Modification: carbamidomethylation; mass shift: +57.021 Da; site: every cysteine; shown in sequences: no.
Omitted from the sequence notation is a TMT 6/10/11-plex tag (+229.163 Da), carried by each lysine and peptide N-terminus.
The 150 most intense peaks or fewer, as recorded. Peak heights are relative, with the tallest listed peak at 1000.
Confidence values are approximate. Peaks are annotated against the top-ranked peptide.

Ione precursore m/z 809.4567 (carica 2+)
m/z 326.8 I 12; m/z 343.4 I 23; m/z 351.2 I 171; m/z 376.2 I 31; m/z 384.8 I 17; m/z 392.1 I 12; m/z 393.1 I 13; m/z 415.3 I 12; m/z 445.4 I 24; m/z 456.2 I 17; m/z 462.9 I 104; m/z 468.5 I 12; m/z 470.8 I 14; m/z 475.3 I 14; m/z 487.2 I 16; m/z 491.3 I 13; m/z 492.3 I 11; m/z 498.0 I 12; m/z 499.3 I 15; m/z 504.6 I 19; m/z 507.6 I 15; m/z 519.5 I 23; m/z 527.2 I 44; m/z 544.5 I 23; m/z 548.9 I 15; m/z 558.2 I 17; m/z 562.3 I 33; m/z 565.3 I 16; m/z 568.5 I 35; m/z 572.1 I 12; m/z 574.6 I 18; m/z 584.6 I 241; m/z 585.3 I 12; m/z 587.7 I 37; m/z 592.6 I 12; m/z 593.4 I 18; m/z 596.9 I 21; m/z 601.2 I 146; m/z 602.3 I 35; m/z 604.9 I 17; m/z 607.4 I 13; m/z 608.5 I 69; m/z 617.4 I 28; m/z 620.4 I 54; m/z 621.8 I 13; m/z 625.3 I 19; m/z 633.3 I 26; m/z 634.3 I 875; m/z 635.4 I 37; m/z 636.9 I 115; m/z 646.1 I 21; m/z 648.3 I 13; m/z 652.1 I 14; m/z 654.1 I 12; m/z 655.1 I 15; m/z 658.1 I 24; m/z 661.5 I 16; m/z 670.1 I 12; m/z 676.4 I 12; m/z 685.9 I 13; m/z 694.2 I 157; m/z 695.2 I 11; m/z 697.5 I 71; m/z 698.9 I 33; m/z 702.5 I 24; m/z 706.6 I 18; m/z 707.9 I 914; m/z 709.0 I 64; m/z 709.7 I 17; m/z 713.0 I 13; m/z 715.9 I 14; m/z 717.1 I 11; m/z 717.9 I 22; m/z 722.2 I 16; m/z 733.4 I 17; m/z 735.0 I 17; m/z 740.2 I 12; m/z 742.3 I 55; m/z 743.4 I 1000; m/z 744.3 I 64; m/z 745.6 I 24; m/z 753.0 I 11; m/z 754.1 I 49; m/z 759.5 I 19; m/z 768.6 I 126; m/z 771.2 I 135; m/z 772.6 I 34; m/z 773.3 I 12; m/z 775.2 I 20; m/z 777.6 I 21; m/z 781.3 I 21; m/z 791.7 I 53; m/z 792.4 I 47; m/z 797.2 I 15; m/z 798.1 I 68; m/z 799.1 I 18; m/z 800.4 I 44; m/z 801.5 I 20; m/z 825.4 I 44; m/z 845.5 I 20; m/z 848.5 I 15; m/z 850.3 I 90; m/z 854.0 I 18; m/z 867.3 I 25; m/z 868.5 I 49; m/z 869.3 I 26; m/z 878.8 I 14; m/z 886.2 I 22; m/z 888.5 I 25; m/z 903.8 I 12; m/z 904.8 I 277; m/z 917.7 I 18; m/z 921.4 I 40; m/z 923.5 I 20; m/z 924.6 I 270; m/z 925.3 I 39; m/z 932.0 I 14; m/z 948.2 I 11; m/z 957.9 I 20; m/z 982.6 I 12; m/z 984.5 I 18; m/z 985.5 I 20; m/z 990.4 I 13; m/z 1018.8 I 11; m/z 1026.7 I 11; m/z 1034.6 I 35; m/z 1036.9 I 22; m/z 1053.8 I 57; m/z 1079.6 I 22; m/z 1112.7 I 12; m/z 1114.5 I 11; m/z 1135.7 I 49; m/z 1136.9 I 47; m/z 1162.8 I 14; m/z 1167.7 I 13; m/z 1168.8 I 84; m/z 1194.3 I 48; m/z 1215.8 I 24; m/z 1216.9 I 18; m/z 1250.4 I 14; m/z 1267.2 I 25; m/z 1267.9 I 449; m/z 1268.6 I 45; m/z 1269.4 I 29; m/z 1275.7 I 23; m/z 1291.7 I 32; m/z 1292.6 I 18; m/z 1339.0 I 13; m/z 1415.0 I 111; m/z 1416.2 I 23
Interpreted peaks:
mz,ion
351.2,y3
694.2,y6
850.3,y8
921.4,y9
1034.6,y10
1275.7,y12
343.4,b1
584.6,b3
697.5,b4
768.6,b5
924.6,b7
1053.8,b8
1168.8,b9
1267.9,b10
1415.0,b11
695.2,y6 isotope
Interpretation: LLQLAGVEDVFAN
Probability: 99%
Next best: none found
Mods: only the fixed ones
Calculated mass: 1616.8977 Da
Share of listed intensity explained: 23%
Bond coverage: 9 of 12
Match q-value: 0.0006
Source protein: Small ribosomal subunit protein uS5 (PAPYR_3438, A0ABQ9YN29)
Residues: 204-216
Observed mass: 1616.899 Da
Termini: one end was not made by the enzyme
Order not fixed by the main ion series: L2-Q3, G6-V7, A12-N13

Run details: The sample was obtained from Paratrimastix pyriformis. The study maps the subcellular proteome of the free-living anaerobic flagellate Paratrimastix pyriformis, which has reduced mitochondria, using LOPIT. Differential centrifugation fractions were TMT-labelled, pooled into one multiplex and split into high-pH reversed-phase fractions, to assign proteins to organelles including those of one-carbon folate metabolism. The sample: material: cells; tmt channels: differential centrifugation subcellular fractions (LOPIT). The peptides result from digestion with trypsin. Mass spectrometer Orbitrap Fusion, fragmentation CID. The fragment scans are low resolution (about ±0.5 m/z).